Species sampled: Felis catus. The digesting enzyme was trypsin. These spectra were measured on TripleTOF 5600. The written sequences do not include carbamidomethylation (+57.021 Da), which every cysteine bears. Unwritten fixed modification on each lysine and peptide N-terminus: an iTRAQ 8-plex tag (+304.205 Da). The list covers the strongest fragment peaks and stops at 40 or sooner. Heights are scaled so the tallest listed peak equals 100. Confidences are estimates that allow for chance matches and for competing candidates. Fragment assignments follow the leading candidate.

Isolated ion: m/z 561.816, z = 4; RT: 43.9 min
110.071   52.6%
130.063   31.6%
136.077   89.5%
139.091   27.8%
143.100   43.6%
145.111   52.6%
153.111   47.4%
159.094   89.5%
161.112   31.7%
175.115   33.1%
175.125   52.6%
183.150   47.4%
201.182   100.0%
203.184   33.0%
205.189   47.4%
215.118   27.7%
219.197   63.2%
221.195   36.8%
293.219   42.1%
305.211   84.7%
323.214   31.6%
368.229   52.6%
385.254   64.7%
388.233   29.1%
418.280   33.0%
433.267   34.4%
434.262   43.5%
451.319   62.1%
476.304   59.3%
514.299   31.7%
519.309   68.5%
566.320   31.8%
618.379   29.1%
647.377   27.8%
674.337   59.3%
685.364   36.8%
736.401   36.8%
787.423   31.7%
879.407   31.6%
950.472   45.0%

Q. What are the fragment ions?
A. imm Y (136.08) | whole tag (305.21) | y3-NH3 (368.23) | y3 (385.25) | b3^2+ (476.30) | y4 (514.30) | b2 (519.31) | y5 (674.34) | y6 (787.42) | y7 (950.47)

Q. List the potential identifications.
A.
  VDKITEYLCEPLR (prob. 99%)

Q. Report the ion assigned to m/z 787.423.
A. The peak at m/z 787.423 is the ion y6, which here means the last 6 residues (LCEPLR), charge 1+.